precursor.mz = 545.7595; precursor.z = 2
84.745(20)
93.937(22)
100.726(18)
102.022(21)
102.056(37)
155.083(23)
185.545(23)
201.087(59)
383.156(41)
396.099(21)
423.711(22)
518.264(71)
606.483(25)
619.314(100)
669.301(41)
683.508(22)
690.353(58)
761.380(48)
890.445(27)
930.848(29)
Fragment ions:
y5	518.26
y6 +T	619.31
y7 +A	690.35
y8 +A	761.38
y9 +E	890.45
b2 +EA	201.09
b4-18	383.16
a1	102.06
Plausible peptides:
  EAEAATAGNTR, probability 99%
Modified residues: none; Error: -0.6 ppm; Bonds covered: 5 of 10; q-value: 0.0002; Protein: Ditrans,polycis-undecaprenyl-diphosphate synthase ((2E,6E)-farnesyl-diphosphate specific) (uppS, Q9HXY2); Organism: Pseudomonas aeruginosa

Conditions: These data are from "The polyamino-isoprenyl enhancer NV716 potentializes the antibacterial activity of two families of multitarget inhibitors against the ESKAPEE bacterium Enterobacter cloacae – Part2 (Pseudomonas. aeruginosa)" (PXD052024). The sample under study is from Pseudomonas aeruginosa BWHPSA046. Recorded for this sample: strain: PAO1; material: total cell lysate; extract: streptavidin enrichment of desthiobiotin-clicked proteins. Proteolysis: trypsin. The mass spectrometer used for acquisition was Q Exactive Plus. Note that fragments of known charge are reported as if singly charged.